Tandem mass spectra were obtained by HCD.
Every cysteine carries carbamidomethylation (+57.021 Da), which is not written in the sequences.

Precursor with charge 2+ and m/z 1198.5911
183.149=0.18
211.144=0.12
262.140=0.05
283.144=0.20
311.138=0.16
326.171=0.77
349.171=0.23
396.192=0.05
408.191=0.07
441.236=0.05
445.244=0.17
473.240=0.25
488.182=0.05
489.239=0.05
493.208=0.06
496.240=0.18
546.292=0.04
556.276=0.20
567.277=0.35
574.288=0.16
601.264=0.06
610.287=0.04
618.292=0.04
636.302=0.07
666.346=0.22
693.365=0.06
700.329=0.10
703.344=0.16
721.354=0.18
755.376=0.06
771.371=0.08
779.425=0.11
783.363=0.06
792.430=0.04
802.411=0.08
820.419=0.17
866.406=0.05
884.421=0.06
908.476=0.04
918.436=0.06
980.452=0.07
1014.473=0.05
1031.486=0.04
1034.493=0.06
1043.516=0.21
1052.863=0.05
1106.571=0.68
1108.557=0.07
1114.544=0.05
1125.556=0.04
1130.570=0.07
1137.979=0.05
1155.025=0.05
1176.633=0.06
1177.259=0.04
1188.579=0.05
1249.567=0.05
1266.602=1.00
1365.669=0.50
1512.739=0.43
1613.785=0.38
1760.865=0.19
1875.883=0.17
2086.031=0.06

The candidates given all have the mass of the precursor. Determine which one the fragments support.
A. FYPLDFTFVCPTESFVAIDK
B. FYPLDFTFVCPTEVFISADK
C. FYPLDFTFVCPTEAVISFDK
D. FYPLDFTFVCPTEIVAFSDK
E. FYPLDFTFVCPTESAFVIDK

Answer: D
The matched b and y ions number 19 for A, 19 for B, 20 for C, 22 for D and 19 for E.

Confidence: 99%
Peak assignments: y2 = 262.140; y3 = 349.171; y4 = 496.240; y5 = 567.277; y6 = 666.346; y7 = 779.425; y8 = 908.476; y10 = 1106.571; y11 = 1266.602; y12 = 1365.669; y13 = 1512.739; y14 = 1613.785; y15 = 1760.865; y16 = 1875.883; y18 = 2086.031; y18++ = 1043.516; b2 = 311.138; b3 = 408.191; b5 = 636.302; b6 = 783.363; b7 = 884.421; b8 = 1031.486; y11-NH3 = 1249.567; b5-H2O = 618.292; b7-H2O = 866.406; a2 = 283.144; a6 = 755.376; int. PL-CO = 183.149; int. PL = 211.144; int. PLD = 326.171; int. FTF = 396.192; int. PTEI = 441.236; int. PLDF = 473.240; int. CPTE = 488.182; int. PLDFT = 574.288; int. PLDFTF = 721.354